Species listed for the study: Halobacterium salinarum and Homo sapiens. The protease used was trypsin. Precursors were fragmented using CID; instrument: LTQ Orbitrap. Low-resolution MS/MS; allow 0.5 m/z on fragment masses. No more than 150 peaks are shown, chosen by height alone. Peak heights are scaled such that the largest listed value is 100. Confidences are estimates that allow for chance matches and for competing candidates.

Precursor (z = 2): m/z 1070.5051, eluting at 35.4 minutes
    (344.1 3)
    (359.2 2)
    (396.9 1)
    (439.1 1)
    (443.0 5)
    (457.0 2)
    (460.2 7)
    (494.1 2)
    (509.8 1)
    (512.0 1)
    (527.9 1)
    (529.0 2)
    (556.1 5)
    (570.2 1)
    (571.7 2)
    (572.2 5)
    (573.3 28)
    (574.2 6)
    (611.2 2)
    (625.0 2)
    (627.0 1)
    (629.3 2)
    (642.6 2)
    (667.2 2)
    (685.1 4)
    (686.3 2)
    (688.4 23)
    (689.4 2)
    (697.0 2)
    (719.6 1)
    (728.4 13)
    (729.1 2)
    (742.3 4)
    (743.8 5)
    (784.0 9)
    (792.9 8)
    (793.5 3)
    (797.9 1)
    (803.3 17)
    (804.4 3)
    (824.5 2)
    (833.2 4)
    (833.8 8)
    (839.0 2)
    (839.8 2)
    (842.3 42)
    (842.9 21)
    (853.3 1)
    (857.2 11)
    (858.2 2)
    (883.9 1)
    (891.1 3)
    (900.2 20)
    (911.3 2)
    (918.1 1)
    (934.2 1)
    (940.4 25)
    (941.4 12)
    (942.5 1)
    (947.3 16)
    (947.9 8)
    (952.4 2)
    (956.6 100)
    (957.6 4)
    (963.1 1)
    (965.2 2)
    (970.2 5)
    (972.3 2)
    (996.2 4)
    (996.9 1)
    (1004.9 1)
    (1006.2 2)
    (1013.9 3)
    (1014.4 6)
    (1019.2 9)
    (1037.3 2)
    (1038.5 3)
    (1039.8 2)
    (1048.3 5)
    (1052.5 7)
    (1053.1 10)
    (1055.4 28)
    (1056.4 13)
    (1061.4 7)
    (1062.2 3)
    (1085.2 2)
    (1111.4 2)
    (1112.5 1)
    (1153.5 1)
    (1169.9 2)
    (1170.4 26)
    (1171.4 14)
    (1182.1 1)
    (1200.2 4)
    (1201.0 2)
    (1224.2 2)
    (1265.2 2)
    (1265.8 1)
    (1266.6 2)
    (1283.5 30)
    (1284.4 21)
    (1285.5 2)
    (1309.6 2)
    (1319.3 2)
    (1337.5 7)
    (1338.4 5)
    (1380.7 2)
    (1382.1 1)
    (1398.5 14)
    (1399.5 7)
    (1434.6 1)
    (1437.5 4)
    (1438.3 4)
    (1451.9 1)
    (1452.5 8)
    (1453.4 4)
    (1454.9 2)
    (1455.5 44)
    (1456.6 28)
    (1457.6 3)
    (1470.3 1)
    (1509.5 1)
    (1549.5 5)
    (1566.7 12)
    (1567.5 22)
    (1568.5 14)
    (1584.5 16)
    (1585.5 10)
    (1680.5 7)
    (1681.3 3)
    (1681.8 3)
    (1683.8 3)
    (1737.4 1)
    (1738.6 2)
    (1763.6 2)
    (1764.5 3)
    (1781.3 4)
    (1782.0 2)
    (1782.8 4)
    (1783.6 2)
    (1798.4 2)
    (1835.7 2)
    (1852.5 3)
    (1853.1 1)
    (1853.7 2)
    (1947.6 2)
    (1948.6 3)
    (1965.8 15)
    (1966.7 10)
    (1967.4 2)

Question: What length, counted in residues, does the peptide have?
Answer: 19 residues long.

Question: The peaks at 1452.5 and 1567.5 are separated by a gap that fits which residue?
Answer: Measured gap 115.0 versus residue mass 115.0: a match to aspartate (D).

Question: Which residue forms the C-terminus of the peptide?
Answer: That is arginine (R).

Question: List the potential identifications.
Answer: IDIDVEGDLDDHDDLTAIR, 99%

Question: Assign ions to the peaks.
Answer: 956.6 (y_17^2+); 1455.5 (y_13); 842.3 (y_15^2+); 1283.5 (y_11); 1055.4 (y_9); 573.3 (y_5); 1456.6 (y_13 M+1); 1170.4 (y_10); 940.4 (y_8); 688.4 (y_6); 1567.5 (b_14); 1284.4 (y_11 M+1); 900.2 (y_16^2+); 803.3 (y_7); 1584.5 (y_14); 947.3 (y_17-H2O^2+); 1965.8 (b_18); 1568.5 (b_14 M+1); 1171.4 (y_10 M+1); 1398.5 (y_12); 1056.4 (y_9 M+1); 728.4 (y_13^2+); 941.4 (y_8 M+1); 1566.7 (y_14-H2O); 857.2 (b_8); 1966.7 (b_18 M+1); 1585.5 (y_14 M+1); 792.9 (y_14^2+); 1452.5 (b_13); 1061.4 (p-H2O^2+); 1399.5 (y_12 M+1); 1680.5 (b_15); 1337.5 (b_12); 460.2 (y_4); 574.2 (y_5 M+1); 1549.5 (b_14-H2O); 1338.4 (b_12 M+1); 1453.4 (b_13 M+1); 1437.5 (y_13-H2O); 1438.3 (y_13-H2O M+1); 742.3 (b_7); 1038.5 (y_9-NH3); 1013.9 (y_18^2+); 1681.3 (b_15 M+1); 804.4 (y_7 M+1); 1683.8 (y_15); 952.4 (b_9-H2O); 1266.6 (y_11-NH3); 359.2 (y_3); 1037.3 (y_9-H2O); 457.0 (b_4); 689.4 (y_6 M+1); 858.2 (b_8 M+1)

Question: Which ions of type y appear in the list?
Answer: y3, y4, y5, y6, y7, y8, y9, y10, y11, y12, y13, y14, y15, y16, y17 and y18.